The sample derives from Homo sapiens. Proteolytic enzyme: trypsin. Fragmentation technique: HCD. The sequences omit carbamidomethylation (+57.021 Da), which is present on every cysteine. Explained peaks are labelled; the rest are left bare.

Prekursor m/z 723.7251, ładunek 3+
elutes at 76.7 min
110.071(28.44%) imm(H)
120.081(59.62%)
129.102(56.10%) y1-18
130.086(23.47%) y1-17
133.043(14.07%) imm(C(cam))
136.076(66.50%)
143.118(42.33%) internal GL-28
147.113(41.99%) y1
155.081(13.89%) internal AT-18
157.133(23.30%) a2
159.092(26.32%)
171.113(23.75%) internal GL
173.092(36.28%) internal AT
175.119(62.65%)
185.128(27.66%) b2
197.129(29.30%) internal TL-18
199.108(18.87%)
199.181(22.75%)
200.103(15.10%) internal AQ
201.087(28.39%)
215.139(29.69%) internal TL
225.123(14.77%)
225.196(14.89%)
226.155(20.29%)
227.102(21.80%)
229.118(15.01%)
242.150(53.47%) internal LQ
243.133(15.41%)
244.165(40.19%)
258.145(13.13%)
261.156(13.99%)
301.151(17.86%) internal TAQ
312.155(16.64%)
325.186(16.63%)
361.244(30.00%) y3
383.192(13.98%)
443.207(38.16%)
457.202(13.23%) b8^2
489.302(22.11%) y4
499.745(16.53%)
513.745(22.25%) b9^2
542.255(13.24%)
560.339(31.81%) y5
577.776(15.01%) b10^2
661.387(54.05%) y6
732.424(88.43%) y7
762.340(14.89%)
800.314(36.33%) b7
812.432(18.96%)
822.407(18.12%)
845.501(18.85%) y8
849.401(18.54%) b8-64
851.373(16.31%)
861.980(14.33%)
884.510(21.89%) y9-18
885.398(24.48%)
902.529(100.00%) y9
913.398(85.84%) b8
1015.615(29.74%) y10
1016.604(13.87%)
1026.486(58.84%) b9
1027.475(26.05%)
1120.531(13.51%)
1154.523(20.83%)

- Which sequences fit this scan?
  1. ALM[Oxidation]NHCGLLQLGLATAQTLK (high, 99%)

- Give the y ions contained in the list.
  y1, y3, y4, y5, y6, y7, y8, y9 and y10.

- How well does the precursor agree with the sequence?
  The mass error is +4.1 ppm, as the calculated m/z is 723.7221.

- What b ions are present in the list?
  b2, b7, b8, b9 and b10.